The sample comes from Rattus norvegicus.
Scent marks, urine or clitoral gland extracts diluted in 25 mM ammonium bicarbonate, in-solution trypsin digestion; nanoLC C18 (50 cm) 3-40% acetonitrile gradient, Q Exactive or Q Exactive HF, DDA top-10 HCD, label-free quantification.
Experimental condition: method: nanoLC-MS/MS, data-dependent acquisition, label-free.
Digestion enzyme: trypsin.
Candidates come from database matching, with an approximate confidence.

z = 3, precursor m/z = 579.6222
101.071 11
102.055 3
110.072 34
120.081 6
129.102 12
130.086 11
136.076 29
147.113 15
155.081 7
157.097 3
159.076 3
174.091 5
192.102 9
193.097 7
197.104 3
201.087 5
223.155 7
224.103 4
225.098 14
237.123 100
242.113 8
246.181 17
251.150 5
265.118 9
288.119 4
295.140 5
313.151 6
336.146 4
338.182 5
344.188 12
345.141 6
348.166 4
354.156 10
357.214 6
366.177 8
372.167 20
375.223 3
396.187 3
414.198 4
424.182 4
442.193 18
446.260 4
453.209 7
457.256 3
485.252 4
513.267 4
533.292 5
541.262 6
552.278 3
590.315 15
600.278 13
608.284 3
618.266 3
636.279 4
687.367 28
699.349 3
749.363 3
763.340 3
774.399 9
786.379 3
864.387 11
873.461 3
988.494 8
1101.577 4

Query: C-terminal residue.
Lysine (K)

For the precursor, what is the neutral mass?
Subtract 1.00728 from the m/z and multiply the result by 3: 1735.845 Da.

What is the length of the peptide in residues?
A total of 16 residues.

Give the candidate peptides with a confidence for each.
1) TYFSHIDVSPGSAQ[+0.9840]VK (confidence 99%)

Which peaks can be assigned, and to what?
110.072: immonium H; 120.081: immonium F; 129.102: y1-H2O; 130.086: y1-NH3; 136.076: immonium Y; 147.113: y1; 155.081: int. PG; 159.076: int. SA; 197.104: int. SH-CO; 201.087: int. AQ[+0.9840]; 223.155: int. HI-CO; 224.103: int. SPG-H2O; 225.098: int. SH; 237.123: a2; 242.113: int. SPG; 246.181: y2; 251.150: int. HI; 265.118: b2; 288.119: int. SAQ[+0.9840]; 313.151: int. PGSA; 338.182: int. SHI; 344.188: y7++; 345.141: int. GSAQ[+0.9840]; 354.156: int. FSH-H2O; 357.214: y3-H2O; 366.177: b6-H2O++; 372.167: int. FSH; 375.223: y3; 442.193: int. PGSAQ[+0.9840]; 446.260: y4; 453.209: int. SHID; 485.252: int. FSHI; 533.292: y5; 541.262: int. PGSAQ[+0.9840]V; 590.315: y6; 608.284: a5; 618.266: b5-H2O; 636.279: b5; 687.367: y7; 749.363: b6; 774.399: y8; 864.387: b7; 873.461: y9; 988.494: y10; 1101.577: y11